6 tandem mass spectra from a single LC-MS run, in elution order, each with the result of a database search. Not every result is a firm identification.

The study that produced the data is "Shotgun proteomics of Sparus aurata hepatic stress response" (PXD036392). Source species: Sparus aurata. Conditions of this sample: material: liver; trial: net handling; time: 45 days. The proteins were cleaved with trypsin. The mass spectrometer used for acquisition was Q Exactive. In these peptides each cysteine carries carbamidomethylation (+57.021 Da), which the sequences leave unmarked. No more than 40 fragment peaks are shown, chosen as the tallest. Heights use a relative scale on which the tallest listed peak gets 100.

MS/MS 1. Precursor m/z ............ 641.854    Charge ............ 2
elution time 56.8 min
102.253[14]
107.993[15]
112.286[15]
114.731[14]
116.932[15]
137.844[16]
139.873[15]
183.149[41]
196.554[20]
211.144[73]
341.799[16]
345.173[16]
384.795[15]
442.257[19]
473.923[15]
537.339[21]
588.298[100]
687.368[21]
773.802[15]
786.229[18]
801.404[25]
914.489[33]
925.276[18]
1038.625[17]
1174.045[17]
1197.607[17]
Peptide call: unassigned

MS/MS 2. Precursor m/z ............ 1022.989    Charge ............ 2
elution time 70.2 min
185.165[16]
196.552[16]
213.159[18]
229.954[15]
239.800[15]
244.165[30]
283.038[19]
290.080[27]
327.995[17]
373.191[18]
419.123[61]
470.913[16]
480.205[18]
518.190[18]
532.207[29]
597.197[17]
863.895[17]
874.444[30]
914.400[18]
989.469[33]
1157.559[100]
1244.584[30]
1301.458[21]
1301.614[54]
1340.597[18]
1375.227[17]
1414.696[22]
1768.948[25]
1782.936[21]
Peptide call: IVCEELGSPAN(+0.98)SAVNCVPK
Reliability: 0.95
Cleavages seen: 9 of 18
Assigned peaks: 1157.56 -> y11 | 419.12 -> internal CEE | 1301.61 -> y13 | 989.47 -> y9 | 1244.58 -> y12 | 244.17 -> y2 | 874.44 -> y8 | 532.21 -> internal CEEL | 290.08 -> internal CE | 1414.70 -> y14 | 373.19 -> b3 | 518.19 -> internal VCEE | 213.16 -> b2 | 185.17 -> a2

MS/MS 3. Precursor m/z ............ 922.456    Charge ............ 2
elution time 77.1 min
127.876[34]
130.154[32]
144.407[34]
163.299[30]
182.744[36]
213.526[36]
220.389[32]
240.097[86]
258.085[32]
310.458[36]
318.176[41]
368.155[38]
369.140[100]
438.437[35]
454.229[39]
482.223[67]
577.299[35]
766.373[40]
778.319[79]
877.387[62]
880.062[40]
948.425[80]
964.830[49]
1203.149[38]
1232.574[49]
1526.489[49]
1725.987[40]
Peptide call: QQEILNGIAVTDEN(+0.98)GNK
Reliability: 0.85
Other possibilities: none of these (prob. 0.15)
Cleavages seen: 5 of 16
Species: Sparus aurata
Assigned peaks: 369.14 -> b3-NH3 | 240.10 -> b2-NH3 | 948.43 -> y9 | 778.32 -> y7 | 482.22 -> b4-NH3 | 877.39 -> y8 | 1232.57 -> y12 | 318.18 -> y3 | 766.37 -> b7-NH3 | 368.16 -> b3-H2O

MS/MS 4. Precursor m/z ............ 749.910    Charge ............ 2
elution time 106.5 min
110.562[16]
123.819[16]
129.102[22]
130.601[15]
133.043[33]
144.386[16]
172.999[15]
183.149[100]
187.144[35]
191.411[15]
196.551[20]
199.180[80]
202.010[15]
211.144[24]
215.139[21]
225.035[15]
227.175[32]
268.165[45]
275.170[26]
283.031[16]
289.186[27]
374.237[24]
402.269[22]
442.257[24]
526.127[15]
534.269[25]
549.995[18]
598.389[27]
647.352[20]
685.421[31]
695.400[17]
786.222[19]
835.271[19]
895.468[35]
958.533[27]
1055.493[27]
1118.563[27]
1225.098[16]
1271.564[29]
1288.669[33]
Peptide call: PIGLCCISPVLAAK
Reliability: 0.99
Cleavages seen: 8 of 13
Species: Sparus aurata
Assigned peaks: 183.15 -> a2 | 268.17 -> b3 | 1288.67 -> y12 | 133.04 -> C(cam) immonium | 685.42 -> y7 | 598.39 -> y6 | 1118.56 -> y10 | 289.19 -> y3 | 958.53 -> y9 | 211.14 -> b2 | 402.27 -> y4 | 129.10 -> y1-H2O

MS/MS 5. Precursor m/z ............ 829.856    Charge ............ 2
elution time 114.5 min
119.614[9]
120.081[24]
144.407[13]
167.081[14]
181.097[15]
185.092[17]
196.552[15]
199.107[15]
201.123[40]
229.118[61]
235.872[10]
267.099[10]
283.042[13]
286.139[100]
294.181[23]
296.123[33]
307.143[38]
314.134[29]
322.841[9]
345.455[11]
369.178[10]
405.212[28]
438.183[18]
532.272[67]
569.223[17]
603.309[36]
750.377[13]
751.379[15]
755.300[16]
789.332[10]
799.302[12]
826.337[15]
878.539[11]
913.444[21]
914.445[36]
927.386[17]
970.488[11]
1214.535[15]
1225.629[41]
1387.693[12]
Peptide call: PSEMTSVTAWMMCK
Reliability: 0.99
Cleavages seen: 9 of 13
Species: Sparus aurata
Assigned peaks: 286.14 -> a3 | 307.14 -> y2 | 296.12 -> b3-H2O | 314.13 -> b3 | 438.18 -> y3 | 185.09 -> b2 | 569.22 -> y4 | 927.39 -> y7 | 755.30 -> y5 | 1214.54 -> y10 | 826.34 -> y6 | 167.08 -> b2-H2O

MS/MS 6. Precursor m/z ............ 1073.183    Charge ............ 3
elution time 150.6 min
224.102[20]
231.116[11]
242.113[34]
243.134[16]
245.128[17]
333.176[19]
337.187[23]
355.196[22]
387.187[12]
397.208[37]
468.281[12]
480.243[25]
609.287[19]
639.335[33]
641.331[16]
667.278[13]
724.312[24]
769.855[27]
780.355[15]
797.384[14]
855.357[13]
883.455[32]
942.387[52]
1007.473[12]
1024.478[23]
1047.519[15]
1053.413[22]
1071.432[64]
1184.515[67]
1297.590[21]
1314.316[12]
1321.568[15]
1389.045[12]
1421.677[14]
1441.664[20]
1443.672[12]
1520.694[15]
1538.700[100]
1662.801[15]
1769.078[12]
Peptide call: VMLGTDYPFP(+15.99)LGELEPGSLIESMDEFDAK isolated at M+1
Reliability: 0.85
Other possibilities: VMLGTDYP(+15.99)FPLGELEPGSLIESMDEFDAK isolated at M+1 (prob. 0.05)
Cleavages seen: 14 of 28
Species: Sparus aurata
Assigned peaks for the leading candidate: 1538.70 -> y14 | 1184.52 -> y10 | 1071.43 -> y9 | 942.39 -> y8 | 397.21 -> internal LEPG | 242.11 -> internal PGS | 769.86 -> y14(2+) | 480.24 -> y4 | 724.31 -> y6 | 1024.48 -> b9 | 355.20 -> internal PGSL | 1053.41 -> y9-H2O | 1297.59 -> y11 | 224.10 -> internal PGS-H2O | 1441.66 -> y13 | 333.18 -> y3 | 609.29 -> y5 | 245.13 -> internal PF | 243.13 -> internal EL | 780.36 -> b7 | 1520.69 -> y14-H2O | 855.36 -> y7 | 468.28 -> internal PGSLI | 387.19 -> internal LGTD | 231.12 -> b2